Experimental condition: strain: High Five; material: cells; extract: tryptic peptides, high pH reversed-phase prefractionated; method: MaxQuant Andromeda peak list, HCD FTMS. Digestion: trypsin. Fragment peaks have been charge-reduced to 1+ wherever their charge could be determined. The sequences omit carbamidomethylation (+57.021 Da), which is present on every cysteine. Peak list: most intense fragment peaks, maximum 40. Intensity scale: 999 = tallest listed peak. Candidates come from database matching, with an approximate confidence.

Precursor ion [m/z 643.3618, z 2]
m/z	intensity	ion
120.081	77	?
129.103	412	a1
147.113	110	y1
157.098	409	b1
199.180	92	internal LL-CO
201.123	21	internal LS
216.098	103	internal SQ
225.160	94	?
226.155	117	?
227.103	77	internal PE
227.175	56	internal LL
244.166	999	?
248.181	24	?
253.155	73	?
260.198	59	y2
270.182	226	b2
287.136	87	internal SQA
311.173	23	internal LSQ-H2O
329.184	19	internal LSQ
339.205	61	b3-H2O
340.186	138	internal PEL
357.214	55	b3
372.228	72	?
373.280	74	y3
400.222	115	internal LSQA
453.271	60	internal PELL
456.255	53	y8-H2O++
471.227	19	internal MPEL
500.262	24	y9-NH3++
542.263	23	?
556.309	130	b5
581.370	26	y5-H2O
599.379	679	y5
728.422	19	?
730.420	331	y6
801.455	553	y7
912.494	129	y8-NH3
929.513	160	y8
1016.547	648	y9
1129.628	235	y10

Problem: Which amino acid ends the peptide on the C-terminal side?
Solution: Lysine, i.e. K.

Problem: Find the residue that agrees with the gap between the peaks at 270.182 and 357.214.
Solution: Gap 87.032: serine (S), residue mass 87.032.

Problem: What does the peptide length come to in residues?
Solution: 11 residues long.

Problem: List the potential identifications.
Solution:
  [Carbamyl]-ILSQAMPELLK | 90%

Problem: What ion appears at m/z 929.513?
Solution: m/z: 929.513 | Ion: y8 | Description: the last 8 residues (QAMPELLK), charge 1+